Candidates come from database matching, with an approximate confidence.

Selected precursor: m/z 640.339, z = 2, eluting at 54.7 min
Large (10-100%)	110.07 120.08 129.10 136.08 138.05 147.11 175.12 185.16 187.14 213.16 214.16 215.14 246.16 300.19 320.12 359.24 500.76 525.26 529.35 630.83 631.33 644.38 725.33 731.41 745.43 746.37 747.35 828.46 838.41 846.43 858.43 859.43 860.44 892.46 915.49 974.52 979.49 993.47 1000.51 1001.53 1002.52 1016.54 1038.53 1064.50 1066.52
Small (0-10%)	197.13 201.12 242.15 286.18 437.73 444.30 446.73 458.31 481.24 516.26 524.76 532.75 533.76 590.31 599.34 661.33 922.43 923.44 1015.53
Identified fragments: 175.12: y1 +R, 246.16: y2 +A, 359.24: y3 +L, 458.31: y4 +V, 529.35: y5 +A, 745.43: y7 +TD, 892.46: y8 +M[Oxidation], 446.73: y8++, 979.49: y9 +S, 1066.52: y10 +S, 533.76: y10++, 213.16: b2 +VL, 300.19: b3 +S, 828.46: y8-CH4SO, 437.73: y8-H2O++, 915.49: y9-CH4SO, 481.24: y9-H2O++, 1002.52: y10-CH4SO, 524.76: y10-H2O++, 525.26: y10-NH3++, 185.16: a2, 630.83: p-H2O++, 631.33: p-NH3++, 201.12: internal LS
Peptide matches:
1. VLSSM[Oxidation]TDAVLAR via the M+1 peak | 0.90
Modifications: oxidation on M5; Molecular formula: C53H95N15O19S; Calculated mass: 1277.6649 Da; Bonds covered: 9 of 11

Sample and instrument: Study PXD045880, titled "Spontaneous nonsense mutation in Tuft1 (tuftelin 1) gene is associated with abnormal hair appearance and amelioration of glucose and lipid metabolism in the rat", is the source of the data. Source species: Rattus norvegicus. Conditions of this sample: strain: BXH6 recombinant inbred; material: liver; genotype: wild type. Proteins were proteolysed with trypsin. How were the spectra acquired? On Orbitrap Exploris 480, using HCD.